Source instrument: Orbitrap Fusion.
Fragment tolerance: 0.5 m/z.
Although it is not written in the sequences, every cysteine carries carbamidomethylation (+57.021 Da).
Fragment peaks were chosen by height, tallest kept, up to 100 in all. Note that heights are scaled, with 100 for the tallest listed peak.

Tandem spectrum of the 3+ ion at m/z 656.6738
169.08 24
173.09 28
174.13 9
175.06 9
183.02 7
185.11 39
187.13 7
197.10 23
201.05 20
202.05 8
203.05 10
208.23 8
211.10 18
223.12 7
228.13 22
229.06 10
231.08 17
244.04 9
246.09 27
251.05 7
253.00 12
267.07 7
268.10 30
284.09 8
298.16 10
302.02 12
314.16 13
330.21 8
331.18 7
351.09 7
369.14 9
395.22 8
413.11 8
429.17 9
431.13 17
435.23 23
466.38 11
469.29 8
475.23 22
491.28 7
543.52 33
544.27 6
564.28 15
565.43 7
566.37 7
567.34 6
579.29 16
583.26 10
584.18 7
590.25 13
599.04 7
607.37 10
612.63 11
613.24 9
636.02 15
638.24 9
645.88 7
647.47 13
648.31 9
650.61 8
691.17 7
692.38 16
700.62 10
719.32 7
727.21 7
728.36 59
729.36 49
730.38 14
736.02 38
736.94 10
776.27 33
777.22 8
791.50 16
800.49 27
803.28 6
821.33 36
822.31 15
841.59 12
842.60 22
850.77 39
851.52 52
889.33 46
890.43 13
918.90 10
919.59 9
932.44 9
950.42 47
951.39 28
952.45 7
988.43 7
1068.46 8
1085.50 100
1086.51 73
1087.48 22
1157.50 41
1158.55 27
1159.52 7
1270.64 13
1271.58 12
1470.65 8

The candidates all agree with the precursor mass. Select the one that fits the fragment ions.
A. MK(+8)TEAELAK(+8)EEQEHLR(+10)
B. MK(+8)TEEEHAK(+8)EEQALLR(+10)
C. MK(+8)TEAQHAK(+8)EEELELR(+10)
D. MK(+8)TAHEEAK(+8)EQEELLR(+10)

Answer A: MK(+8)TEAELAK(+8)EEQEHLR(+10). Series b and y, matched ions: 21 for A, 11 for B, 14 for C and 9 for D.

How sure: 99%
Interpreted peaks: 185.11 y1, 251.05 b2-NH3, 268.10 b2, 298.16 y2, 351.09 b3-H2O, 369.14 b3, 435.23 y3, 543.52 y8^2, 564.28 y4, 565.43 y4+i, 579.29 y9^2, 613.24 y15^3, 636.02 y10^2, 650.61 precursor-H2O^3, 692.38 y5, 700.62 y11^2, 736.02 y12^2, 791.50 y13-H2O^2, 800.49 y13^2, 803.28 y6-H2O, 821.33 y6, 822.31 y6+i, 850.77 y14^2, 918.90 y15^2, 932.44 y7-H2O, 950.42 y7, 951.39 y7+i, 1068.46 y8-H2O, 1157.50 y9, 1158.55 y9+i, 1270.64 y10, 1271.58 y10+i, 1470.65 y12